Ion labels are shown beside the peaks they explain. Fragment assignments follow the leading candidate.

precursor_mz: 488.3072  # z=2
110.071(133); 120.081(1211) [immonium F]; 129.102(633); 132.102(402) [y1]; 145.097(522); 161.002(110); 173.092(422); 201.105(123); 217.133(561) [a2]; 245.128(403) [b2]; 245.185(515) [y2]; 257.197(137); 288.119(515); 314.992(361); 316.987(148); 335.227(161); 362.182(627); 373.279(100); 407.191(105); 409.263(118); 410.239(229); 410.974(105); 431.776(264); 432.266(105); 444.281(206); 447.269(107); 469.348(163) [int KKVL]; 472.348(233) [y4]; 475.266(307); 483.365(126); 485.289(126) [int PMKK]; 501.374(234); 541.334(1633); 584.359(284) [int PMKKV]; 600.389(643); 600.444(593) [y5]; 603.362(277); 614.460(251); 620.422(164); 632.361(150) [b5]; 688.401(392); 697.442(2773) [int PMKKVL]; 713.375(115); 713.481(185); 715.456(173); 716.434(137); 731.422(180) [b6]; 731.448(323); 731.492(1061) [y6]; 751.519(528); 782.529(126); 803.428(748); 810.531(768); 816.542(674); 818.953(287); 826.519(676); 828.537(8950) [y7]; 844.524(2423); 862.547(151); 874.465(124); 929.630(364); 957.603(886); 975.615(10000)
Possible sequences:
1) FPMKKVLL (secure, 99%)
Modifications: none
Calculated mass: 974.5987 Da
Explained intensity: 39%
Bonds covered: 7 of 7
Source protein: Striatin-interacting protein 1 (STRIP1, Q5VSL9)
Location: 281-288
Taxon: Homo sapiens

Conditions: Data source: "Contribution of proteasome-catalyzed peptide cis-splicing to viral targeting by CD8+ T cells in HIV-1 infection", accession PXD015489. Sample source (organism): Homo sapiens. Sample conditions: strain: C8166; material: T cell line cells; treatment: uninfected; extract: HLA class I-bound peptides (W6/32 immunoprecipitation). The samples were not digested with a protease. MS instrument: Orbitrap Fusion Lumos.